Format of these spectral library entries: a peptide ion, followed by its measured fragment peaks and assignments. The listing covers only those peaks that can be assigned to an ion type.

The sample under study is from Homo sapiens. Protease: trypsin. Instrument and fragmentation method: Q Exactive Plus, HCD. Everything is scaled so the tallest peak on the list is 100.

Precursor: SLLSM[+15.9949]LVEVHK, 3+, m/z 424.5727
110.0716	38	Imm-H
129.1021	8	y_1-H2O
130.0861	8	y_1-NH3
147.1128	8	y_1
173.1285	100	a_2
201.1231	16	b_2
266.1592	9	y_2-H2O
267.1473	8	y_2-NH3
284.1710	17	y_2
330.1480	4	LSM[+15.9949]-H2O internal
348.1604	9	LSM[+15.9949] internal
366.1752	4	EVH internal
383.2404	6	y_3
479.7540	4	y_8 2+
512.2822	11	y_4
593.3379	4	y_5-H2O
611.3491	15	y_5
724.4337	17	y_6
807.4753	3	y_7-CH4SO
Confidence in the match: confident

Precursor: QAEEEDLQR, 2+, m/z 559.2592
101.0713	38	a_1
102.0553	87	Imm-E
112.0872	25	Imm-R-NH3
172.1082	30	a_2
175.1192	100	y_1
182.0923	57	b_2-H2O
183.0765	38	b_2-NH3
200.1042	15	b_2
245.0770	17	ED internal
286.1501	16	y_2-NH3
303.1776	48	y_2
312.1206	21	b_3-NH3
329.1434	16	b_3
416.2620	74	y_3
531.2888	48	y_4
550.2552	63	p-H2O 2+
660.3311	76	y_5
789.3741	68	y_6
900.4022	25	y_7-H2O
918.4158	77	y_7
989.4490	17	y_8
Confidence in the match: confident

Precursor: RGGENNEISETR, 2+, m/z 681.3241
102.0551	19	Imm-E
112.0871	17	Imm-R-NH3
157.1081	14	y_1-H2O
158.0925	7	y_1-NH3
175.1190	43	y_1
259.1413	18	y_2-NH3
276.1664	100	y_2
400.1925	9	b_4
492.2320	12	y_4
514.2394	6	b_5
605.3267	15	y_5
628.2759	7	b_6
672.3152	15	p-H2O 2+
672.8102	75	p-NH3 2+
740.2933	7	b_7-NH3
757.3226	28	b_7
853.3791	5	b_8-NH3
870.4102	15	b_8
962.4471	9	y_8
1058.4928	20	a_10
1069.4434	12	b_10-NH3
1086.4829	36	b_10
1187.5341	5	b_11
1188.5114	5	y_11-NH3
1205.5281	12	y_11
Confidence in the match: confident